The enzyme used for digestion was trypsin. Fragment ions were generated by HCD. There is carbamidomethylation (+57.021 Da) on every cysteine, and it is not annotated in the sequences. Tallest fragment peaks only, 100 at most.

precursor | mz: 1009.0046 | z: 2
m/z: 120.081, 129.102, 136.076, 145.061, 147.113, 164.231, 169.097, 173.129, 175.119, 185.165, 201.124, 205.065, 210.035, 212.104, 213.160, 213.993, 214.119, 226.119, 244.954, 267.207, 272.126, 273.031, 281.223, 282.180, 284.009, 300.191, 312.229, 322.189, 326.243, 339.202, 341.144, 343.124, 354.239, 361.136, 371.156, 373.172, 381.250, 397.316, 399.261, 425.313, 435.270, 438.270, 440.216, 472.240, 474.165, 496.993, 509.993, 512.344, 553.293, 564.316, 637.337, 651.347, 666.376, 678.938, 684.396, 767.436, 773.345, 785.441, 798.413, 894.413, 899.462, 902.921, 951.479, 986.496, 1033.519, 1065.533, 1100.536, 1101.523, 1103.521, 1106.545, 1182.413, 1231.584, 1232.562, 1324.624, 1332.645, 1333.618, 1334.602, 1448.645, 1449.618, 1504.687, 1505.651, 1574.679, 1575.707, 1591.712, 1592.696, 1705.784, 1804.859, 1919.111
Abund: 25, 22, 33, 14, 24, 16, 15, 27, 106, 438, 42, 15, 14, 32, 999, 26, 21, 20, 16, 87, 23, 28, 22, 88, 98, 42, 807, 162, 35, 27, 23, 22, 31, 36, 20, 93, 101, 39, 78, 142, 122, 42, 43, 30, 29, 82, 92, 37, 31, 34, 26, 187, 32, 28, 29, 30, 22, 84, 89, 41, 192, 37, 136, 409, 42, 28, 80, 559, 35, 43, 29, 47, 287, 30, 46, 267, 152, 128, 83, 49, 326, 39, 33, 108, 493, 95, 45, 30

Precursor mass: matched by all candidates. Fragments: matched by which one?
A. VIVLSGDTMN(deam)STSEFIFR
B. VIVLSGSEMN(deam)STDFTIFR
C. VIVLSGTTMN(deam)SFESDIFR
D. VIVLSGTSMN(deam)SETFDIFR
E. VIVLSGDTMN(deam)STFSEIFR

Final answer: E, VIVLSGDTMN(deam)STFSEIFR. Matched b and y ions: 21 for A, 20 for B, 14 for C, 14 for D and 23 for E.

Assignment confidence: firm, 99%
Peaks accounted for:
120.081	immonium F
145.061	internal-SG
173.129	internal-LS-CO
175.119	y1+
185.165	a2+
201.124	internal-LS
213.160	b2+
282.180	internal-VLS-H2O
300.191	internal-VLS
312.229	b3+
322.189	y2+
326.243	internal-IVL
361.136	internal-SGDT
373.172	internal-LSGD
397.316	a4+
425.313	b4+
435.270	y3+
512.344	b5+
564.316	y4+
651.347	y5+
666.376	b7-H2O+
684.396	b7+
767.436	b8-H2O+
785.441	b8+
798.413	y6+
894.413	y16-NH3++
899.462	y7+
902.921	y16++
986.496	y8+
1100.536	b11-H2O+
1101.523	y9+
1232.562	y10+
1333.618	y11+
1448.645	y12+
1505.651	y13+
1574.679	y14-H2O+
1592.696	y14+
1705.784	y15+
1804.859	y16+